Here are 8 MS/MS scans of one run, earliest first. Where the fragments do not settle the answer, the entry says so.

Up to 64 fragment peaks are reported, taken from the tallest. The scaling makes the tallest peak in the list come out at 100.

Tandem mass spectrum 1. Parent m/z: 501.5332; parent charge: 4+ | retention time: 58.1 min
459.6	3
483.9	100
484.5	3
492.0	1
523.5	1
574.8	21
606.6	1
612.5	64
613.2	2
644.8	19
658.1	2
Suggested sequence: APIGR[Label:13C(6)15N(4)]PSPMSPWGK[Label:13C(6)15N(2)]PTLGK[Label:13C(6)15N(2)]
Confidence: 0.30
Matched peaks:
459.6	3 "b9++"
483.9	100 "n/a"
484.5	3 "n/a"
492.0	1 "n/a"
523.5	1 "n/a"
574.8	21 "y16+++"
606.6	1 "n/a"
612.5	64 "y17+++"
613.2	2 "n/a"
644.8	19 "b12++ or y18+++"
658.1	2 "n/a"

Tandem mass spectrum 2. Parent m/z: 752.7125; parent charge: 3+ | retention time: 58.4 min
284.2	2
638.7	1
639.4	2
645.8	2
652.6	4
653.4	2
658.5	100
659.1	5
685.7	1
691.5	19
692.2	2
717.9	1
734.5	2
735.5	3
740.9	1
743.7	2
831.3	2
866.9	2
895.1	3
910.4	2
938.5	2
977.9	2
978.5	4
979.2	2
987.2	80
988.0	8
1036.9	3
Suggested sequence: ALVPSGASTGEHEAVELR[Label:13C(6)15N(4)]DGDK[Label:13C(6)15N(2)]
Confidence: 0.90
Mods: a heavy SILAC label on R18 and a heavy SILAC label on K22
Elemental formula: C81[13C]12H152N22[15N]6O36
Intensity explained: 81%
Cleavages seen: 4 of 21
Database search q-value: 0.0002
Matched peaks:
284.2	2 "n/a"
638.7	1 "n/a"
639.4	2 "n/a"
645.8	2 "n/a"
652.6	4 "n/a"
653.4	2 "n/a"
658.5	100 "y19+++"
659.1	5 "n/a"
685.7	1 "n/a"
691.5	19 "y20+++"
692.2	2 "n/a"
717.9	1 "n/a"
734.5	2 "n/a"
735.5	3 "n/a"
740.9	1 "n/a"
743.7	2 "n/a"
831.3	2 "n/a"
866.9	2 "n/a"
895.1	3 "y17++"
910.4	2 "n/a"
938.5	2 "y18++"
977.9	2 "n/a"
978.5	4 "n/a"
979.2	2 "n/a"
987.2	80 "y19++"
988.0	8 "n/a"
1036.9	3 "y20++"

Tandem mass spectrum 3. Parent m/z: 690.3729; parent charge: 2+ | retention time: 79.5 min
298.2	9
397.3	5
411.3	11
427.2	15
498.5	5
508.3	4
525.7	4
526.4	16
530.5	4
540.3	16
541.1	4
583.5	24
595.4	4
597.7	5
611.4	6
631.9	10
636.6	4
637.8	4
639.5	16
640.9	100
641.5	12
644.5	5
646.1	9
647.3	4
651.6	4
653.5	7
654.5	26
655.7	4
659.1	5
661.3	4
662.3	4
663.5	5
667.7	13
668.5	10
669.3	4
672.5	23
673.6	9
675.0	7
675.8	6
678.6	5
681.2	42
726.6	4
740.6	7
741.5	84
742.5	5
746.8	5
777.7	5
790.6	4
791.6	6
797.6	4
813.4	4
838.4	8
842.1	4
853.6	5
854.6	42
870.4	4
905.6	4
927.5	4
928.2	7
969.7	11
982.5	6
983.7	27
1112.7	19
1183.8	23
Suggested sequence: VPAEEISAGDIIR[Label:13C(6)15N(4)]
Confidence: 0.99
Mods: a heavy SILAC label on R13
Elemental formula: C53[13C]6H100N12[15N]4O21
Intensity explained: 61%
Cleavages seen: 10 of 12
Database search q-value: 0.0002
Matched peaks:
298.2	9 "y2"
397.3	5 "b4"
411.3	11 "y3"
427.2	15 "n/a"
498.5	5 "a5"
508.3	4 "n/a"
525.7	4 "n/a"
526.4	16 "b5 or y4"
530.5	4 "n/a"
540.3	16 "n/a"
541.1	4 "n/a"
583.5	24 "y5"
595.4	4 "n/a"
597.7	5 "n/a"
611.4	6 "n/a"
631.9	10 "n/a"
636.6	4 "n/a"
637.8	4 "n/a"
639.5	16 "b6"
640.9	100 "y12++"
641.5	12 "n/a"
644.5	5 "n/a"
646.1	9 "n/a"
647.3	4 "n/a"
651.6	4 "n/a"
653.5	7 "n/a"
654.5	26 "y6"
655.7	4 "y6 isotope"
659.1	5 "n/a"
661.3	4 "n/a"
662.3	4 "n/a"
663.5	5 "n/a"
667.7	13 "n/a"
668.5	10 "n/a"
669.3	4 "n/a"
672.5	23 "n/a"
673.6	9 "n/a"
675.0	7 "n/a"
675.8	6 "n/a"
678.6	5 "n/a"
681.2	42 "p-H2O++"
726.6	4 "b7"
740.6	7 "n/a"
741.5	84 "y7"
742.5	5 "y7 isotope"
746.8	5 "n/a"
777.7	5 "n/a"
790.6	4 "n/a"
791.6	6 "n/a"
797.6	4 "b8"
813.4	4 "n/a"
838.4	8 "n/a"
842.1	4 "n/a"
853.6	5 "n/a"
854.6	42 "y8"
870.4	4 "n/a"
905.6	4 "n/a"
927.5	4 "n/a"
928.2	7 "n/a"
969.7	11 "n/a"
982.5	6 "n/a"
983.7	27 "y9"
1112.7	19 "y10"
1183.8	23 "y11"

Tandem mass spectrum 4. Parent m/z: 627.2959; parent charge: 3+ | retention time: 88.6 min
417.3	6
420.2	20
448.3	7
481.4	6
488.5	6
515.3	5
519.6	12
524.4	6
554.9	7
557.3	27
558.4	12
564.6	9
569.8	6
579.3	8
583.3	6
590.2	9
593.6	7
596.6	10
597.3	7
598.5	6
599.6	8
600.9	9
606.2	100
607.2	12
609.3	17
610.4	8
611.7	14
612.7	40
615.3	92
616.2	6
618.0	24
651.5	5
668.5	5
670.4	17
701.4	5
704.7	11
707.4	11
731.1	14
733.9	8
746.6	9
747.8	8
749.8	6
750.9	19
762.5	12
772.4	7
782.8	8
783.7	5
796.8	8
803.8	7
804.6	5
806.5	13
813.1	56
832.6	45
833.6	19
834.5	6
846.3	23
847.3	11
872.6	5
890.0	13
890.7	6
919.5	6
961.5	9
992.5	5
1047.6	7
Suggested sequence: [Delta:H(2)C(2)]-TKTDNDAFGAYLHMGGR
Confidence: 0.70
Matched peaks:
417.3	6 "n/a"
420.2	20 "y4"
448.3	7 "n/a"
481.4	6 "y9++"
488.5	6 "n/a"
515.3	5 "n/a"
519.6	12 "n/a"
524.4	6 "b10++"
554.9	7 "y10++"
557.3	27 "y5"
558.4	12 "y5 isotope"
564.6	9 "n/a"
569.8	6 "n/a"
579.3	8 "n/a"
583.3	6 "n/a"
590.2	9 "n/a"
593.6	7 "n/a"
596.6	10 "n/a"
597.3	7 "n/a"
598.5	6 "n/a"
599.6	8 "n/a"
600.9	9 "n/a"
606.2	100 "b11++"
607.2	12 "n/a"
609.3	17 "n/a"
610.4	8 "n/a"
611.7	14 "n/a"
612.7	40 "n/a"
615.3	92 "n/a"
616.2	6 "n/a"
618.0	24 "n/a"
651.5	5 "n/a"
668.5	5 "n/a"
670.4	17 "y6"
701.4	5 "b6"
704.7	11 "y13++"
707.4	11 "n/a"
731.1	14 "b13++"
733.9	8 "n/a"
746.6	9 "n/a"
747.8	8 "n/a"
749.8	6 "n/a"
750.9	19 "n/a"
762.5	12 "y14++"
772.4	7 "b7"
782.8	8 "n/a"
783.7	5 "n/a"
796.8	8 "n/a"
803.8	7 "n/a"
804.6	5 "n/a"
806.5	13 "n/a"
813.1	56 "y15++"
832.6	45 "n/a"
833.6	19 "n/a"
834.5	6 "n/a"
846.3	23 "n/a"
847.3	11 "n/a"
872.6	5 "n/a"
890.0	13 "n/a"
890.7	6 "n/a"
919.5	6 "b8"
961.5	9 "y9"
992.5	5 "n/a"
1047.6	7 "b10"

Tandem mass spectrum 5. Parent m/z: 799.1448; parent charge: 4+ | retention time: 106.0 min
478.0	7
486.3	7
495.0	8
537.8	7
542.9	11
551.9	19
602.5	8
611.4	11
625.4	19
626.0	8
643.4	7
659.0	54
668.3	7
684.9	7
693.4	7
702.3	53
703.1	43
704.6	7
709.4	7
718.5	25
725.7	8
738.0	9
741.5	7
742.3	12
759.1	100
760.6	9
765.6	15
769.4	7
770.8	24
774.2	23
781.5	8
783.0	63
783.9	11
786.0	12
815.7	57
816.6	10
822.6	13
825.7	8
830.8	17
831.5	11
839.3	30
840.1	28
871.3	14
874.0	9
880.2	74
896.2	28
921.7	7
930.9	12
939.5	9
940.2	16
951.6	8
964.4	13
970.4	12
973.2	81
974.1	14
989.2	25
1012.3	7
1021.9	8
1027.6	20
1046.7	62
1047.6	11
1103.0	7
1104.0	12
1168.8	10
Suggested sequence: NN[Deamidated]GGGHLNHSLFWELLSPNSEEKGTVVEK
Confidence: 0.75
Next best: NNGGGHLN[Deamidated]HSLFWELLSPNSEEKGTVVEK, probability 0.15; N[Deamidated]NGGGHLNHSLFWELLSPNSEEKGTVVEK, probability 0.05
Positional isomers that this scan does not fully resolve.
Matched peaks for the first candidate:
478.0	7 "n/a"
486.3	7 "n/a"
495.0	8 "n/a"
537.8	7 "n/a"
542.9	11 "n/a"
551.9	19 "b11++"
602.5	8 "n/a"
611.4	11 "n/a"
625.4	19 "b12++"
626.0	8 "n/a"
643.4	7 "n/a"
659.0	54 "y12++ or b18+++"
668.3	7 "n/a"
684.9	7 "n/a"
693.4	7 "n/a"
702.3	53 "y13++"
703.1	43 "n/a"
704.6	7 "n/a"
709.4	7 "n/a"
718.5	25 "b13++"
725.7	8 "n/a"
738.0	9 "n/a"
741.5	7 "n/a"
742.3	12 "n/a"
759.1	100 "y14++"
760.6	9 "y7"
765.6	15 "n/a"
769.4	7 "n/a"
770.8	24 "n/a"
774.2	23 "n/a"
781.5	8 "n/a"
783.0	63 "b14++"
783.9	11 "n/a"
786.0	12 "n/a"
815.7	57 "y15++"
816.6	10 "n/a"
822.6	13 "n/a"
825.7	8 "n/a"
830.8	17 "n/a"
831.5	11 "n/a"
839.3	30 "b15++"
840.1	28 "n/a"
871.3	14 "n/a"
874.0	9 "b24+++"
880.2	74 "y16++"
896.2	28 "b16++"
921.7	7 "n/a"
930.9	12 "n/a"
939.5	9 "b17++"
940.2	16 "n/a"
951.6	8 "n/a"
964.4	13 "n/a"
970.4	12 "n/a"
973.2	81 "y17++"
974.1	14 "n/a"
989.2	25 "n/a"
1012.3	7 "n/a"
1021.9	8 "n/a"
1027.6	20 "n/a"
1046.7	62 "y18++"
1047.6	11 "n/a"
1103.0	7 "y19++"
1104.0	12 "n/a"
1168.8	10 "n/a"

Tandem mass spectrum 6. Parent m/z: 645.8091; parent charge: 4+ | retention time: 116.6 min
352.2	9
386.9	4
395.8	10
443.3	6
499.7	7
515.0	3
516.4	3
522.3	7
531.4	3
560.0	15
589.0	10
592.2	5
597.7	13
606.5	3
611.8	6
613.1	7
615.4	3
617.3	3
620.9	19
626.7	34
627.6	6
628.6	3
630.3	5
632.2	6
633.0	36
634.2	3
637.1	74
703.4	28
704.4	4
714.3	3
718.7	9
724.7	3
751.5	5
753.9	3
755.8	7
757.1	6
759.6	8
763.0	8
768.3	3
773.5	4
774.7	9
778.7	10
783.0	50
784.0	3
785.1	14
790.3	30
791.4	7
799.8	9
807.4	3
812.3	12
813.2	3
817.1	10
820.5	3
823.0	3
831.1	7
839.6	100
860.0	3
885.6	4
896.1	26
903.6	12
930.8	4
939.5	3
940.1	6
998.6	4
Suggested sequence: NN[Deamidated]GGGHLNHSLFWELLSPNSEEK
Confidence: 0.65
Next best: N[Deamidated]NGGGHLNHSLFWELLSPNSEEK, probability 0.10; NNGGGHLN[Deamidated]HSLFWELLSPNSEEK, probability 0.05
Positional isomers that this scan does not fully resolve.
Matched peaks for the first candidate:
352.2	9 "y6++"
386.9	4 "n/a"
395.8	10 "y7++"
443.3	6 "n/a"
499.7	7 "n/a"
515.0	3 "n/a"
516.4	3 "n/a"
522.3	7 "n/a"
531.4	3 "n/a"
560.0	15 "b15+++"
589.0	10 "n/a"
592.2	5 "n/a"
597.7	13 "b16+++"
606.5	3 "n/a"
611.8	6 "n/a"
613.1	7 "n/a"
615.4	3 "n/a"
617.3	3 "n/a"
620.9	19 "n/a"
626.7	34 "b17+++"
627.6	6 "n/a"
628.6	3 "n/a"
630.3	5 "n/a"
632.2	6 "n/a"
633.0	36 "n/a"
634.2	3 "n/a"
637.1	74 "n/a"
703.4	28 "y6"
704.4	4 "y6 isotope"
714.3	3 "n/a"
718.7	9 "b13++"
724.7	3 "n/a"
751.5	5 "n/a"
753.9	3 "n/a"
755.8	7 "n/a"
757.1	6 "n/a"
759.6	8 "n/a"
763.0	8 "n/a"
768.3	3 "n/a"
773.5	4 "n/a"
774.7	9 "n/a"
778.7	10 "n/a"
783.0	50 "b14++"
784.0	3 "n/a"
785.1	14 "n/a"
790.3	30 "y7"
791.4	7 "y7 isotope"
799.8	9 "n/a"
807.4	3 "n/a"
812.3	12 "b22+++"
813.2	3 "n/a"
817.1	10 "n/a"
820.5	3 "n/a"
823.0	3 "n/a"
831.1	7 "n/a"
839.6	100 "b15++"
860.0	3 "n/a"
885.6	4 "n/a"
896.1	26 "b16++"
903.6	12 "y8"
930.8	4 "n/a"
939.5	3 "n/a"
940.1	6 "n/a"
998.6	4 "y9-H2O"

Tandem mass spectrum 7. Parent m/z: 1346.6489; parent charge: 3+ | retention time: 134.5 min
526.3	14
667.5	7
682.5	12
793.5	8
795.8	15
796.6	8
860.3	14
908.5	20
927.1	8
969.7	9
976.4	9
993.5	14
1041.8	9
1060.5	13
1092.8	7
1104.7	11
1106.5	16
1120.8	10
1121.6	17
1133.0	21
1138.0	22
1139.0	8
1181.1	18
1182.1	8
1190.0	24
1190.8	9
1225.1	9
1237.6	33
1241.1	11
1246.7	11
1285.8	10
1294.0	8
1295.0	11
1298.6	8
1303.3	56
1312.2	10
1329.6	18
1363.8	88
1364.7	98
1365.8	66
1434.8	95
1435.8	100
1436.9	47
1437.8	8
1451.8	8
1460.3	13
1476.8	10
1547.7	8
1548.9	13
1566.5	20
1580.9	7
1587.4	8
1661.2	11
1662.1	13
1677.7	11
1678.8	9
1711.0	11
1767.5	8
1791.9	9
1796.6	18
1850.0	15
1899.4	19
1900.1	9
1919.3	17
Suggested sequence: IKPFYMQPNPENEETVLC[Carbamidomethyl]ADLIAPEGYGEIIGGSER selected as M+1
Confidence: 0.50
Next best: IKPFYMQPN[Deamidated]PENEETVLC[Carbamidomethyl]ADLIAPEGYGEIIGGSER, probability 0.20; IKPFYMQPNPEN[Deamidated]EETVLC[Carbamidomethyl]ADLIAPEGYGEIIGGSER, probability 0.10
Matched peaks for the first candidate:
526.3	14 "n/a"
667.5	7 "n/a"
682.5	12 "y13++"
793.5	8 "n/a"
795.8	15 "n/a"
796.6	8 "n/a"
860.3	14 "n/a"
908.5	20 "b7"
927.1	8 "n/a"
969.7	9 "n/a"
976.4	9 "n/a"
993.5	14 "n/a"
1041.8	9 "n/a"
1060.5	13 "y20++"
1092.8	7 "n/a"
1104.7	11 "n/a"
1106.5	16 "n/a"
1120.8	10 "n/a"
1121.6	17 "n/a"
1133.0	21 "n/a"
1138.0	22 "n/a"
1139.0	8 "n/a"
1181.1	18 "n/a"
1182.1	8 "n/a"
1190.0	24 "n/a"
1190.8	9 "n/a"
1225.1	9 "y23++"
1237.6	33 "n/a"
1241.1	11 "n/a"
1246.7	11 "n/a"
1285.8	10 "n/a"
1294.0	8 "n/a"
1295.0	11 "n/a"
1298.6	8 "n/a"
1303.3	56 "n/a"
1312.2	10 "n/a"
1329.6	18 "n/a"
1363.8	88 "y13"
1364.7	98 "n/a"
1365.8	66 "n/a"
1434.8	95 "y14"
1435.8	100 "y14 isotope"
1436.9	47 "n/a"
1437.8	8 "n/a"
1451.8	8 "n/a"
1460.3	13 "n/a"
1476.8	10 "n/a"
1547.7	8 "y15"
1548.9	13 "n/a"
1566.5	20 "n/a"
1580.9	7 "n/a"
1587.4	8 "n/a"
1661.2	11 "y16"
1662.1	13 "y16 isotope"
1677.7	11 "n/a"
1678.8	9 "n/a"
1711.0	11 "n/a"
1767.5	8 "n/a"
1791.9	9 "n/a"
1796.6	18 "n/a"
1850.0	15 "y33++"
1899.4	19 "n/a"
1900.1	9 "b16-H2O"
1919.3	17 "n/a"

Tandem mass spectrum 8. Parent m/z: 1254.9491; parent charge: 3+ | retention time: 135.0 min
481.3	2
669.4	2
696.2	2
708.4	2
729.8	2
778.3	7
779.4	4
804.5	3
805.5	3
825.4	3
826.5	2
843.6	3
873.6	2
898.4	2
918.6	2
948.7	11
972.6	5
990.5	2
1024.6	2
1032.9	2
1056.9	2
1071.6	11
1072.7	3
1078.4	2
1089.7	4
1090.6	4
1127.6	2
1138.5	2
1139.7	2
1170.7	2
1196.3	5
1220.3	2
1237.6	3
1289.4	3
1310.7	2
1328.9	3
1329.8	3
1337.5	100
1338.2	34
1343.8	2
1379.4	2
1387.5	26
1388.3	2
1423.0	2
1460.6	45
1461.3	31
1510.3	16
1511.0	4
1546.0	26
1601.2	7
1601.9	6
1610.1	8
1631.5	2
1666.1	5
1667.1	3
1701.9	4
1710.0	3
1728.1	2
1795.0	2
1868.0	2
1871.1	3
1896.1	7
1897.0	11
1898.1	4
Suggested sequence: GSVTSIQAVFVPADDYTDPAPATAFAHLDATTN[Deamidated]LER
Confidence: 0.50
Matched peaks:
481.3	2 "n/a"
669.4	2 "n/a"
696.2	2 "n/a"
708.4	2 "n/a"
729.8	2 "n/a"
778.3	7 "n/a"
779.4	4 "n/a"
804.5	3 "n/a"
805.5	3 "y7"
825.4	3 "b9-H2O"
826.5	2 "n/a"
843.6	3 "b9"
873.6	2 "n/a"
898.4	2 "n/a"
918.6	2 "n/a"
948.7	11 "y18++ or b28+++"
972.6	5 "b10-H2O"
990.5	2 "b10"
1024.6	2 "n/a"
1032.9	2 "n/a"
1056.9	2 "y20++"
1071.6	11 "b11-H2O"
1072.7	3 "b11-H2O isotope"
1078.4	2 "n/a"
1089.7	4 "b11"
1090.6	4 "n/a"
1127.6	2 "n/a"
1138.5	2 "n/a"
1139.7	2 "n/a"
1170.7	2 "n/a"
1196.3	5 "y22++"
1220.3	2 "n/a"
1237.6	3 "n/a"
1289.4	3 "y24++"
1310.7	2 "n/a"
1328.9	3 "n/a"
1329.8	3 "n/a"
1337.5	100 "y25++"
1338.2	34 "n/a"
1343.8	2 "n/a"
1379.4	2 "n/a"
1387.5	26 "y26++"
1388.3	2 "n/a"
1423.0	2 "n/a"
1460.6	45 "y27++"
1461.3	31 "n/a"
1510.3	16 "y28++"
1511.0	4 "n/a"
1546.0	26 "y29++"
1601.2	7 "n/a"
1601.9	6 "n/a"
1610.1	8 "y30++"
1631.5	2 "n/a"
1666.1	5 "n/a"
1667.1	3 "n/a"
1701.9	4 "n/a"
1710.0	3 "y32++"
1728.1	2 "n/a"
1795.0	2 "b35++"
1868.0	2 "n/a"
1871.1	3 "n/a"
1896.1	7 "n/a"
1897.0	11 "y18"
1898.1	4 "y18 isotope"

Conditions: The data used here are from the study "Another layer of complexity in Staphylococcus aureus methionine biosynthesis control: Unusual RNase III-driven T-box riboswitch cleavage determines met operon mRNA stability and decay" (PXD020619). The biological material was derived from Staphylococcus aureus subsp. aureus str. Newman. The sample was digested using trypsin. The spectra were recorded with CID fragmentation. The fragment scans are low resolution (about ±0.5 m/z).